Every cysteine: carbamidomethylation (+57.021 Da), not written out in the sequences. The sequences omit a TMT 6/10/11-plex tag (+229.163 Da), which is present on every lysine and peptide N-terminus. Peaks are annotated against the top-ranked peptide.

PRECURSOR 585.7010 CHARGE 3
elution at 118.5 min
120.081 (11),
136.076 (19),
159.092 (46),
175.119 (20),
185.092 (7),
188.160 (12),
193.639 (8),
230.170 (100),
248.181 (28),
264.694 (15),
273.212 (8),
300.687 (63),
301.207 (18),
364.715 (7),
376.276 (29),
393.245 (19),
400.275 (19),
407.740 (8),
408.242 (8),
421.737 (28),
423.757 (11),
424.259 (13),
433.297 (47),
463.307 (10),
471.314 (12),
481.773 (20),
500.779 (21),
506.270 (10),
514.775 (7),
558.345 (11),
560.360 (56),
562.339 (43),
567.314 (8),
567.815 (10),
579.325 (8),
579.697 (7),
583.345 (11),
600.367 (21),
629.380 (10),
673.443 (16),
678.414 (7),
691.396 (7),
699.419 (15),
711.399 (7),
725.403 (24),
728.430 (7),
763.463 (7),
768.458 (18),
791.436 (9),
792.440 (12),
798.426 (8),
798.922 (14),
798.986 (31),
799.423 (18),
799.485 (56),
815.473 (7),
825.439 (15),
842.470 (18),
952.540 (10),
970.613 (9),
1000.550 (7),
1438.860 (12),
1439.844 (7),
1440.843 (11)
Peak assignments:
cleaved tag 230.170
a1 273.212
b1 301.207
y1 376.276
b6++ 393.245
b2 400.275
y2 463.307
b3 471.314
b4 558.345
y3 560.360
prec-H2O+++ 579.697
b5 629.380
y4 673.443
y11++ 678.414
b6-NH3 768.458
b8-NH3 952.540
y7 970.613
Top hit: AVASARPSILPSK
Estimated confidence: very strong
Precursor mass error: -0.5 ppm | Bonds covered: 10 of 12 | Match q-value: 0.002 | Order not fixed by the main ion series: P7-I9

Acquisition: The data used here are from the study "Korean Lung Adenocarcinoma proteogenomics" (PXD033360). Species sampled: Homo sapiens. The sample: material: lung tissue; clinical group: never-smoker lung adenocarcinoma without EGFR or ALK alteration; extract: tryptic peptides, high-pH reversed-phase fraction, global proteome; fraction: 21. Digestion of the proteins employed trypsin. Spectra from Q Exactive, fragmentation method HCD.